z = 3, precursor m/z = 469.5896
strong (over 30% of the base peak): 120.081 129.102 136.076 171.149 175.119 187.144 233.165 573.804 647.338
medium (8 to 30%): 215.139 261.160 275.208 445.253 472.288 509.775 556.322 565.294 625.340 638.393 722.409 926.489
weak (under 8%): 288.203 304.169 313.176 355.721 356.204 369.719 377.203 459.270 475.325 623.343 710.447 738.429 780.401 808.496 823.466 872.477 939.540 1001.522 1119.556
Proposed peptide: LFQENRFPSLR
Est. probability: 99%
Chemical formula: C64H99N19O17
Calculated monoisotopic mass: 1405.7466 Da
Share of listed intensity explained: 55%
Taxon: Mus musculus
Observed mass: 1405.747 Da
Annotation: 175.119 -> y1+, 288.203 -> y2+, 472.288 -> y4+, 445.253 -> y7++, 509.775 -> y8++, 573.804 -> y9++, 647.338 -> y10++, 261.160 -> b2+, 1119.556 -> b9+, 872.477 -> y7-NH3+, 1001.522 -> y8-NH3+, 565.294 -> y9-NH3++, 233.165 -> a2+, 120.081 -> Imm-F

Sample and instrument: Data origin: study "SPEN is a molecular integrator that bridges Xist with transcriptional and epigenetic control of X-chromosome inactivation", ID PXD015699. The sample was obtained from Mus musculus. Sample details: material: nuclear extract; extract: GFP-trap immunoprecipitate. Protease: trypsin. Instrument = Q Exactive HF-X; fragmentation = HCD.